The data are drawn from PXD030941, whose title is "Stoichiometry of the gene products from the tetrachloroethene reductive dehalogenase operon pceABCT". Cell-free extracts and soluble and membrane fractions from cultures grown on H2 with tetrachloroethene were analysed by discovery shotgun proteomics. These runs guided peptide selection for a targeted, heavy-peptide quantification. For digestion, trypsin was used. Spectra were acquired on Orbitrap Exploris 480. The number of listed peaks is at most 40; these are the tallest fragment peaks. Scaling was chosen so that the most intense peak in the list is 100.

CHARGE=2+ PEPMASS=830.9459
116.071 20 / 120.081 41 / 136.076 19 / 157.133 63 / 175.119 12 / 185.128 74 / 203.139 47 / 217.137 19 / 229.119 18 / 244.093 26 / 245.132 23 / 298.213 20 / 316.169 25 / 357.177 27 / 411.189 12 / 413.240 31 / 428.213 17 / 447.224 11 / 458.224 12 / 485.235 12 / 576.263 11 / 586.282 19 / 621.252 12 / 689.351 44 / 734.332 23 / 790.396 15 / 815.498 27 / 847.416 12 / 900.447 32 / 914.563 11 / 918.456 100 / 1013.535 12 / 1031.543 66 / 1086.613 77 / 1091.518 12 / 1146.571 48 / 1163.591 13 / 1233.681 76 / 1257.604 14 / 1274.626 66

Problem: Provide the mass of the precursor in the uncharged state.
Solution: The m/z less the proton mass (1.00728), all multiplied by 2, is 1659.877 Da.

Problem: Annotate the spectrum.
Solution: 120.081 -> immonium F; 157.133 -> a2; 185.128 -> b2; 203.139 -> y2; 229.119 -> internal LD; 244.093 -> internal DQ; 298.213 -> b3; 357.177 -> internal QID; 413.240 -> b4; 428.213 -> internal DQLA; 458.224 -> internal TQID; 485.235 -> internal QIDQ; 689.351 -> b6; 790.396 -> b7; 900.447 -> b8-H2O; 918.456 -> b8; 1013.535 -> b9-H2O; 1031.543 -> b9; 1146.571 -> b10; 1257.604 -> b11-NH3; 1274.626 -> b11

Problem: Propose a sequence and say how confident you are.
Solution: ALLDFETQIDQLALA 99%